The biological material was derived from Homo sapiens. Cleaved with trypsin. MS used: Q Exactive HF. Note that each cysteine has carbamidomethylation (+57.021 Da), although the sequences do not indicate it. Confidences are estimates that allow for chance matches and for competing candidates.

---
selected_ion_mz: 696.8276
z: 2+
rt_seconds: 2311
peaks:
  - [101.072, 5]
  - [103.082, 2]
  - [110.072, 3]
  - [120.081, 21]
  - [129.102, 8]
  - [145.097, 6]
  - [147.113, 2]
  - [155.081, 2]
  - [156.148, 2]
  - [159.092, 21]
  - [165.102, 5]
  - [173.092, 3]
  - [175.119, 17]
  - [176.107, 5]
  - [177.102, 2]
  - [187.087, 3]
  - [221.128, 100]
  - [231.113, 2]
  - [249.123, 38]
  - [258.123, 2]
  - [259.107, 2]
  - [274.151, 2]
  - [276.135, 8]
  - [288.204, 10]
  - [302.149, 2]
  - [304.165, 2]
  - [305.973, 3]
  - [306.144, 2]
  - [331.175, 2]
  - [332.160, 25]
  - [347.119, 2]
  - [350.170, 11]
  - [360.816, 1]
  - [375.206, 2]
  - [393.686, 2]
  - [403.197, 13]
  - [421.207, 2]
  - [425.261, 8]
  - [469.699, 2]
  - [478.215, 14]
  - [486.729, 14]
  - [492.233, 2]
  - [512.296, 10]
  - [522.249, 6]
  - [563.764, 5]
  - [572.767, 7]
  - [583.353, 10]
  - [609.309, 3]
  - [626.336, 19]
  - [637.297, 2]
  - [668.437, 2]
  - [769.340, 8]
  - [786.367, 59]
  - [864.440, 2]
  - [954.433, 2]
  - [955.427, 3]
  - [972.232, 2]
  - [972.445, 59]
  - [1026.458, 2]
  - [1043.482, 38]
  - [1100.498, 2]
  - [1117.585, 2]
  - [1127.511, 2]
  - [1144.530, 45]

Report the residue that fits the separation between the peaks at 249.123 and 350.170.
The gap amounts to 101.047; the matching residue is threonine (T) at residue mass 101.048.

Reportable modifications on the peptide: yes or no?
Modifications to report: none.

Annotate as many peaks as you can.
110.072 = Imm-H; 120.081 = Imm-F; 145.097 = int TA-28; 155.081 = int TA-18; 159.092 = Imm-W; 173.092 = int TA; 175.119 = y1; 221.128 = a2; 231.113 = b2-18; 249.123 = b2; 258.123 = int AW; 288.204 = y2; 332.160 = b3-18; 347.119 = int WC; 350.170 = b3; 393.686 = y6^2; 403.197 = b4-18; 421.207 = b4; 425.261 = y3; 478.215 = y7-17^2; 486.729 = y7^2; 512.296 = y4; 522.249 = y8^2; 563.764 = y9-18^2; 572.767 = y9^2; 609.309 = y5-17; 626.336 = y5; 637.297 = y10-18^2; 769.340 = y6-17; 786.367 = y6; 954.433 = y7-18; 955.427 = y7-17; 972.445 = y7; 1026.458 = y8-17; 1043.482 = y8; 1127.511 = y9-17; 1144.530 = y9

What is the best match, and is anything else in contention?
TFTAWCNSHLR
Estimated probability: 0.99
Alternative assignments: none in contention

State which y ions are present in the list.
y1, y2, y3, y4, y5, y6, y7, y8 and y9.

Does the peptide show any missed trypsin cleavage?
There are none.

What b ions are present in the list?
b2, b3 and b4.

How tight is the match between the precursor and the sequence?
Taking 696.8275 as the calculated m/z, the error equals +0.1 ppm.